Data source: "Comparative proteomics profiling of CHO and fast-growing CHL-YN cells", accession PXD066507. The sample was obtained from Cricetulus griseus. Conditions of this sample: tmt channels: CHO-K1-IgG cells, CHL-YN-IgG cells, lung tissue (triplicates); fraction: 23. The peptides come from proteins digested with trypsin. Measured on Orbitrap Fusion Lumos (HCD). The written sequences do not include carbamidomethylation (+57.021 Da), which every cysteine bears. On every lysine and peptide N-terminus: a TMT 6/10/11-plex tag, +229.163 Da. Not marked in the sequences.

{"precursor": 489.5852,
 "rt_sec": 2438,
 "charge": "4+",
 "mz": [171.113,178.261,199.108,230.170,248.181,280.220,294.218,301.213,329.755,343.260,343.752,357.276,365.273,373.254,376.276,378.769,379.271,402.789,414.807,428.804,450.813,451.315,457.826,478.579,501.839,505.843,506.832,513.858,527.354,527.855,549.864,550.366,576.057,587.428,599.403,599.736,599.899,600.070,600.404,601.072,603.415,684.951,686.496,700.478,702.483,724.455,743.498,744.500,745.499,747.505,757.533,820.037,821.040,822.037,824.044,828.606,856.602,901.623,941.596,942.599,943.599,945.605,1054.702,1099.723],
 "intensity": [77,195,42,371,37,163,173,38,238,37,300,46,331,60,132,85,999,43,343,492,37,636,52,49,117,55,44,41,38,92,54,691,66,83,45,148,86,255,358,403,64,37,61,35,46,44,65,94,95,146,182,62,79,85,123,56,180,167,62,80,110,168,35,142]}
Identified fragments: 376.276 (y1); 402.789 (y3²⁺); 901.623 (y4); 451.315 (y4²⁺); 301.213 (y4³⁺); 501.839 (y5²⁺); 1099.723 (y6); 550.366 (y6²⁺); 599.899 (y7²⁺); 684.951 (y9²⁺); 587.428 (b1); 294.218 (b1²⁺); 686.496 (b2); 343.752 (b2²⁺); 757.533 (b3); 379.271 (b3²⁺); 856.602 (b4); 428.804 (b4²⁺); 1054.702 (b6); 527.855 (b6²⁺); 527.354 (b9³⁺); 828.606 (a4); 171.113 (internal-VA); 199.108 (internal-PT); 724.455 (internal-PTPAK); 230.170 (tag ion)
What it could be:
- KVAVPTPAKK (0.99)
Molecular formula: C80[13C]16H167N17[15N]4O20 | Mass error: +0.1 ppm | Intensity explained: 54% | Cleavages seen: 8 of 9 | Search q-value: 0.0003 | Neutral mass: 1954.312 Da | Order taken from the database: A8-K9